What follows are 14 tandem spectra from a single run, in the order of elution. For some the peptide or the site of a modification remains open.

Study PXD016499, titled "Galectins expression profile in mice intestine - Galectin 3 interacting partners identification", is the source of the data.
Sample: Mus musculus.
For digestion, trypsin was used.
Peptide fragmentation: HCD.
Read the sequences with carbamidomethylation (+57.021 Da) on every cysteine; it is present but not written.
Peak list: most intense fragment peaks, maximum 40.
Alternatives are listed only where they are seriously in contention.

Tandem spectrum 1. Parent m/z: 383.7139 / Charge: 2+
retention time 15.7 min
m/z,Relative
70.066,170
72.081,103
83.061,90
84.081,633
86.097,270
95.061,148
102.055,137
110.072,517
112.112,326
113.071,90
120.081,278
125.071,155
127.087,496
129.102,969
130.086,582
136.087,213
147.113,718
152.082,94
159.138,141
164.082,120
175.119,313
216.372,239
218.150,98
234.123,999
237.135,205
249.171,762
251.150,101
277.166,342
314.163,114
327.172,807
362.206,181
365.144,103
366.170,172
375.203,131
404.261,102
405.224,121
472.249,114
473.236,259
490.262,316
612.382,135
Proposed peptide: [Delta:H(2)C(2)]-IHQSGAK
Conf.: 85%
Cleavages seen: 5 of 6
Residues whose order the peaks leave open: S4-G5
Labelled peaks: y1 +K 147.113, y2 +A 218.150, y4 +SG 362.206, y5 +Q 490.262, y6^2 +H 314.163, b2 +[Delta:H(2)C(2)]-IH 277.166, b3 +Q 405.224, y1-18 129.102, y1-17 130.086, y5-18 472.249, y5-17 473.236, a1 112.112, a2 249.171, parent-17^2 375.203, imm K-17 84.081, imm L/I 86.097, imm H 110.072

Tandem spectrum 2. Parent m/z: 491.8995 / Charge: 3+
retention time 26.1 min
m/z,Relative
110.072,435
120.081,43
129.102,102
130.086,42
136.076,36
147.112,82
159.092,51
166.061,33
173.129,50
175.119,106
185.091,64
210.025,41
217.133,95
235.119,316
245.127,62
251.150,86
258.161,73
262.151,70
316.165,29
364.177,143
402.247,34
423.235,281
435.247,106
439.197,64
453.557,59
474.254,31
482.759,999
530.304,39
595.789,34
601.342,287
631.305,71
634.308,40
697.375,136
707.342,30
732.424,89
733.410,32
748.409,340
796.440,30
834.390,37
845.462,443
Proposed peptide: DPADIQAEKEDSR
Conf.: 85%
Formula: C59H96N18O26
Cleavages seen: 7 of 12
Residues whose order the peaks leave open: D4-Q6, A7-E8, K9-D11
Labelled peaks: y1 +R 175.119, y2 +S 262.151, y5 +KED 634.308, y7 +AE 834.390, y10^2 +DIQ 595.789, y11^2 +A 631.305, y12^3 +P 453.557, y2-17 245.127, a2 185.091

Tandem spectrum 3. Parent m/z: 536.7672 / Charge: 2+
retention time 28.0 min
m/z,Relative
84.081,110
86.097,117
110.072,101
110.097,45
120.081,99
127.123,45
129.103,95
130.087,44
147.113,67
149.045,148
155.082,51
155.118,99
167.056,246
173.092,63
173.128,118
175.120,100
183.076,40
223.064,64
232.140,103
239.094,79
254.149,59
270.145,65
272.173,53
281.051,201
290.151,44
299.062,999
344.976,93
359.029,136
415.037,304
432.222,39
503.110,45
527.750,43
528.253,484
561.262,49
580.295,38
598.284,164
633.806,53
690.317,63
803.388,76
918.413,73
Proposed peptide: [Delta:H(2)C(2)]-KDLEEAEGR
Conf.: 85%
Cleavages seen: 6 of 8
Residues whose order the peaks leave open: L3-E4, A6-E7
Labelled peaks: y1 +R 175.120, y2 +G 232.140, y4 +AE 432.222, y5 +E 561.262, y7 +LE 803.388, y8 +D 918.413, b1 +[Delta:H(2)C(2)]-K 155.118, b2 +D 270.145, a1 127.123, parent-17^2 528.253, imm K-17 84.081, imm L/I 86.097

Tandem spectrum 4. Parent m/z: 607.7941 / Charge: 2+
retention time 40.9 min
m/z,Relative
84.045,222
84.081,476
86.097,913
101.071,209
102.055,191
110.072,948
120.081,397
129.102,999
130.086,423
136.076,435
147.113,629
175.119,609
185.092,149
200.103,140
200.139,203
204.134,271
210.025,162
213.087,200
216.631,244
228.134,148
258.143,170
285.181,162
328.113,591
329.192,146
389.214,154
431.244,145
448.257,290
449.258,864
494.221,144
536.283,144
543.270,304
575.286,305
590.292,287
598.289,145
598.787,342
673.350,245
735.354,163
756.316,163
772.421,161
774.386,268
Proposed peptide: [Delta:H(2)C(2)]-EGDLTHFNQK
Conf.: 60%
Labelled peaks: y1 +K 147.113, y3 +NQ 389.214, y4 +F 536.283, y6 +TH 774.386, b2 +[Delta:H(2)C(2)]-EG 213.087, b3 +D 328.113, y1-18 129.102, y1-17 130.086, y2-17 258.143, a2 185.092, parent-18^2 598.787, imm E-18 84.045, imm K-17 84.081, imm L/I 86.097, imm Q 101.071, imm E 102.055, imm H 110.072, imm F 120.081

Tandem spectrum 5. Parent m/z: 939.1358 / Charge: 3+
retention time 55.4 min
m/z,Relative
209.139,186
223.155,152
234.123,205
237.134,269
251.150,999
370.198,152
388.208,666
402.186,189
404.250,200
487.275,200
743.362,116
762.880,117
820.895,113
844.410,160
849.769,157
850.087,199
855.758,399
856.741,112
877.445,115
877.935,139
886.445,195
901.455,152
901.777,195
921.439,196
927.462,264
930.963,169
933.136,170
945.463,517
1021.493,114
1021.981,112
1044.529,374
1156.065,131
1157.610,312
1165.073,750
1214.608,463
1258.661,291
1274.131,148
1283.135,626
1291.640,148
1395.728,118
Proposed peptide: LHHVSSLAW[Dioxidation]LDEHTLVTTSHDASVK
Conf.: 70%
Labelled peaks: y4 404.250, y7 +SHD 743.362, y8 +T 844.410, y9 +T 945.463, y10 +V 1044.529, y11 +L 1157.610, y12 +T 1258.661, y13 +H 1395.728, y14^2 +E 762.880, y18^2 1021.493, y21^2 +SSL 1165.073, y22^2 +V 1214.608, y23^2 +H 1283.135, y23^3 855.758, b2 +LH 251.150, b3 +H 388.208, b4 +V 487.275, b11 1291.640, b15^2 886.445, y9-18 927.462, y21-18^2 1156.065, y23-18^2 1274.131, b3-18 370.198, b14-18^2 820.895, b15-18^2 877.445, a2 223.155, parent-18^3 933.136, internal HV-28 209.139, internal HV 237.134

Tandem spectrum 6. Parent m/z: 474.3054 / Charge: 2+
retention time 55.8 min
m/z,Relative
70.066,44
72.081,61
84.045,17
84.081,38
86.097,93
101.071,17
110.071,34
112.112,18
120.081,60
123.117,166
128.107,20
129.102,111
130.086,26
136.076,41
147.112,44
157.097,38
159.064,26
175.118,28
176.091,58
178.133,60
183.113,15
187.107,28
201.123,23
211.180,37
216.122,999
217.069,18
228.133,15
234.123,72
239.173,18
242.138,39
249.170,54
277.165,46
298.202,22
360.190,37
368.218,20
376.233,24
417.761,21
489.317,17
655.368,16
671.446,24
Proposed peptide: [Delta:H(2)C(2)]-IHVILAQK
Conf.: 45%
Labelled peaks: y1 +K 147.112, y6 671.446, b2 +[Delta:H(2)C(2)]-IH 277.165, b3 +V 376.233, b4 +I 489.317, y1-18 129.102, y1-17 130.086, a1 112.112, a2 249.170, imm V 72.081, imm Q-17 84.045, imm K-17 84.081, imm L/I 86.097, imm Q 101.071, imm H 110.071

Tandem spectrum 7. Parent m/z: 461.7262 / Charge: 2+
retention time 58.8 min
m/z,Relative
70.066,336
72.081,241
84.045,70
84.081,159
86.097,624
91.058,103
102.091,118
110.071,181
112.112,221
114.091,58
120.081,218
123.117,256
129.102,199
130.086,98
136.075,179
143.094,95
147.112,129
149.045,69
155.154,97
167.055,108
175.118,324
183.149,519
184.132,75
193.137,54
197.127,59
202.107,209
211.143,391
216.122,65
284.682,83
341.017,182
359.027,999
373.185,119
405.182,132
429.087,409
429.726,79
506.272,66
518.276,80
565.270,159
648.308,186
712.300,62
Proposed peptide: [Delta:H(2)C(2)]-IAM[Oxidation]GAFDR
Conf.: 35%
Labelled peaks: y1 +R 175.118, y5 565.270, y6 +M[Oxidation] 712.300, b2 +[Delta:H(2)C(2)]-IA 211.143, y6-64 648.308, b2-18 193.137, a1 112.112, a2 183.149, parent-64^2 429.726, imm L/I 86.097, imm F 120.081

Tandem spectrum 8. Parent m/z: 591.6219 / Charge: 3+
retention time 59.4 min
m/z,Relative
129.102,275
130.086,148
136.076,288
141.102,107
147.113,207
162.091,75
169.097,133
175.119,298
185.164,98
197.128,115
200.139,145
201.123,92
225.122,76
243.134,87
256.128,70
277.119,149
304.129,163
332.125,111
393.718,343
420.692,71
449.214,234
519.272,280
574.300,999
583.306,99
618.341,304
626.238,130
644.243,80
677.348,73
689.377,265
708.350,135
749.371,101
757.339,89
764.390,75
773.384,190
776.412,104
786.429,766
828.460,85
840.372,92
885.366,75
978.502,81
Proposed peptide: [Acetyl]-AGDKDDITEPAVCALR
Conf.: 40%
Labelled peaks: y1 +R 175.119, y4 +CAL 519.272, y5 +V 618.341, y6 +A 689.377, y7 +P 786.429, y7^2 393.718, b7 757.339, b6-18 626.238, b8-18 840.372, b8-18^2 420.692

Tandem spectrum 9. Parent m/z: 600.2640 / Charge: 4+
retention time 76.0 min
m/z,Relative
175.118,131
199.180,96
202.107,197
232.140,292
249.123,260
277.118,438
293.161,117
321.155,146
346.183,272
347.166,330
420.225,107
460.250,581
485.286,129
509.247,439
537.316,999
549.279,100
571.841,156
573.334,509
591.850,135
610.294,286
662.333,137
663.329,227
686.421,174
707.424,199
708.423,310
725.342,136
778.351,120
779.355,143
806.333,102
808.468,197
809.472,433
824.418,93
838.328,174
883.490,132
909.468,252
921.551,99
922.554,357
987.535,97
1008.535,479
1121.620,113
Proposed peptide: KPGM[Oxidation]FFNPEESELDLTYGNR + a calcium ion in place of two protons (+37.947 Da) (site open)
Conf.: 25%
Runners-up: KP[Oxidation]GMFFNPEESELDLTYGNR with a calcium ion in place of two protons (+37.947 Da) (unlocalised) (15%)
Labelled peaks, taking the likeliest candidate: y1 +R 175.118, y3 +GN 346.183, y4 +Y 509.247, y5 +T 610.294, b14^2 838.328

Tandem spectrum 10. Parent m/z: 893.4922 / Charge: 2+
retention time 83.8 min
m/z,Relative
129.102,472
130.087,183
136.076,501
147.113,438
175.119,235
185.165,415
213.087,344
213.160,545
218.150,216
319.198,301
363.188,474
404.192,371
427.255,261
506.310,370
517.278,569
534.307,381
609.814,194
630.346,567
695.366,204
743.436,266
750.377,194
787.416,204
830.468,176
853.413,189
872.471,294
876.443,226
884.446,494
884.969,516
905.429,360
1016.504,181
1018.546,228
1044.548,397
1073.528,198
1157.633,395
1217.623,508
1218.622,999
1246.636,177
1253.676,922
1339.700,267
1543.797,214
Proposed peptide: VLVDINNPEPLIQTAK with a sodium ion in place of a proton (+21.982 Da) (unlocalised)
Conf.: 90%
Labelled peaks: y1 +K 147.113, y2 +A 218.150, y3 +T 319.198, y9 1018.546, y11 +NN 1246.636, y14^2 +VDI 787.416, b2 +VL 213.160, b4 +VD 427.255, b9 1016.504, y1-18 129.102, y1-17 130.087, a2 185.165, parent-17^2 884.969

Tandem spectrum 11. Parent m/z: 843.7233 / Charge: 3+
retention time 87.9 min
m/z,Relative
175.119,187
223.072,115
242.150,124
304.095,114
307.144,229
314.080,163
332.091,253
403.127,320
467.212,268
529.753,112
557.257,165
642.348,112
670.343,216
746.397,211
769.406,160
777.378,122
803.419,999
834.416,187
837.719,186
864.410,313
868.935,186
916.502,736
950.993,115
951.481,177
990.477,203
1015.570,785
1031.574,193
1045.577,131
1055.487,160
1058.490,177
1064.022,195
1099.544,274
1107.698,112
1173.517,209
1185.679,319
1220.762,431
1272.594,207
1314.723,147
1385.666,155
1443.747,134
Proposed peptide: [Acetyl]-CEAFGWHTIIVDGHSVEELCK
Conf.: 80%
Labelled peaks: y2 +CK 307.144, y6 777.378, y7 +S 864.410, y9 +GH 1058.490, y9^2 529.753, y10 +D 1173.517, y11 +V 1272.594, y12 +I 1385.666, y15^2 +HTI 868.935, y17^2 +GW 990.477, y18^2 +F 1064.022, y19^2 +A 1099.544, b2 +[Acetyl]-CE 332.091, b3 +A 403.127, b2-18 314.080, a2 304.095, parent-18^3 837.719

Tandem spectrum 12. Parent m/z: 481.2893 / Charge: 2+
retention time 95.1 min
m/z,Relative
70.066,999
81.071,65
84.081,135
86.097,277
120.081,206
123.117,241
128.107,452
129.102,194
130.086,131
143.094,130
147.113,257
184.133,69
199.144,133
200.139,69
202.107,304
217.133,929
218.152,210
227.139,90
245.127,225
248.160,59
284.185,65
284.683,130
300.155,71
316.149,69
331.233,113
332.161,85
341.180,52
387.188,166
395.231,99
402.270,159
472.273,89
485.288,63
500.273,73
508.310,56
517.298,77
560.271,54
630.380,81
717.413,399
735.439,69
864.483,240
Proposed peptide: [Acetyl]-LANILFTK
Conf.: 70%
Labelled peaks: y1 +K 147.113, y2 +T 248.160, y3 +F 395.231, y4 +L 508.310, y6 +NI 735.439, b2 +[Acetyl]-LA 227.139, b3 +N 341.180, y1-18 129.102, y1-17 130.086, a1 128.107, a2 199.144, imm K-17 84.081, imm L/I 86.097, imm F 120.081

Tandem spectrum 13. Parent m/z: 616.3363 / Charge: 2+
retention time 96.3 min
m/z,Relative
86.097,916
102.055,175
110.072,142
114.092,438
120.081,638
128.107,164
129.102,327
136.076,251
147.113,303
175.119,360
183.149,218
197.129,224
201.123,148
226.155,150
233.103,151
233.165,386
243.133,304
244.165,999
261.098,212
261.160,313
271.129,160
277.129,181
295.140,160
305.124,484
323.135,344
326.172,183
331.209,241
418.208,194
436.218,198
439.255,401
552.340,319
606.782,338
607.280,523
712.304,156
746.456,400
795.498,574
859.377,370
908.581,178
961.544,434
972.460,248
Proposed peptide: [Acetyl]-VEGGTPLFTLR
Conf.: 30%
Labelled peaks: y1 +R 175.119, y6 746.456, y9 +GGT 961.544, b2 +[Acetyl]-VE 271.129, a1 114.092, a2 243.133, imm L/I 86.097, imm E 102.055, imm F 120.081

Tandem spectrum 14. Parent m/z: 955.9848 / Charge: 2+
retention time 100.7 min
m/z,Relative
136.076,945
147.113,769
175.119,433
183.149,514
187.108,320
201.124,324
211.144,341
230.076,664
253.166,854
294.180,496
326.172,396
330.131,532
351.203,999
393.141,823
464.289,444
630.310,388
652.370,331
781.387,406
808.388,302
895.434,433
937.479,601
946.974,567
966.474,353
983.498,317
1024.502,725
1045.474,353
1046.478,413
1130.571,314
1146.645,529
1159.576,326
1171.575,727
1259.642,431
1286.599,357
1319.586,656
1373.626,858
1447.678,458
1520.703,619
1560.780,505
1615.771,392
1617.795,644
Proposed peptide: [Delta:H(2)C(2)]-IRPGEFEQFESTIGFK
Conf.: 70%
Labelled peaks: y1 +K 147.113, y2 +F 294.180, y3 +G 351.203, y4 +I 464.289, y6 +ST 652.370, y14 1615.771, y14^2 808.388, b8 983.498, b9 +F 1130.571, b10^2 +E 630.310, b12 +ST 1447.678, b13 +I 1560.780, b14 +G 1617.795, b8-17 966.474, parent-18^2 946.974